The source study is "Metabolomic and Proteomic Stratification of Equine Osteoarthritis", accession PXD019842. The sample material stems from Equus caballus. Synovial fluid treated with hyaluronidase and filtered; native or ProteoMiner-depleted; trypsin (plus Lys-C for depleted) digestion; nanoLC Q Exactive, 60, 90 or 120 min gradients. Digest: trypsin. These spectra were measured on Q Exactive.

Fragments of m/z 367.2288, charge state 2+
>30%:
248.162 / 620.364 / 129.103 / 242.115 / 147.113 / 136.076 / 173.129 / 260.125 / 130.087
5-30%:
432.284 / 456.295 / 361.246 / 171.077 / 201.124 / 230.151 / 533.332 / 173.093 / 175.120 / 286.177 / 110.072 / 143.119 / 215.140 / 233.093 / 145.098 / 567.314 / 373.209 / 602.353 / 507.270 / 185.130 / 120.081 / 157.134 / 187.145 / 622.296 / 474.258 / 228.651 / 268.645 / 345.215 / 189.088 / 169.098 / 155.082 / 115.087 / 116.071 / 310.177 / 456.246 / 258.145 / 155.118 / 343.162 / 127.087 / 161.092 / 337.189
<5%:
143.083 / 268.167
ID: ISTALTK
Chance of being right: 99%
Other candidates: -
Monoisotopic mass: 732.4382 Da
Matched intensity: 74%
Bonds covered: 6 of 6
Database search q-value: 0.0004
Protein match: Complement C5 (C5, A0A9L0RMF3)
Residues: 1164-1170
Observed mass: 732.443 Da
Peak identities:
129.10 y1-H2O
130.09 y1-NH3
145.10 int(TA-CO)
147.11 y1
155.08 int(TA-H2O)
157.13 int(AL-CO)
161.09 int(ST-CO)
171.08 int(ST-H2O)
173.09 int(TA)
173.13 a2
185.13 int(AL)
187.15 int(LT-CO)
189.09 int(ST)
201.12 b2
215.14 int(LT)
230.15 y2-H2O
242.12 int(STA-H2O)
248.16 y2
260.13 int(STA)
268.17 int(TAL-H2O)
286.18 int(TAL)
345.22 a4
361.25 y3
373.21 b4
432.28 y4
533.33 y5
602.35 y6-H2O
620.36 y6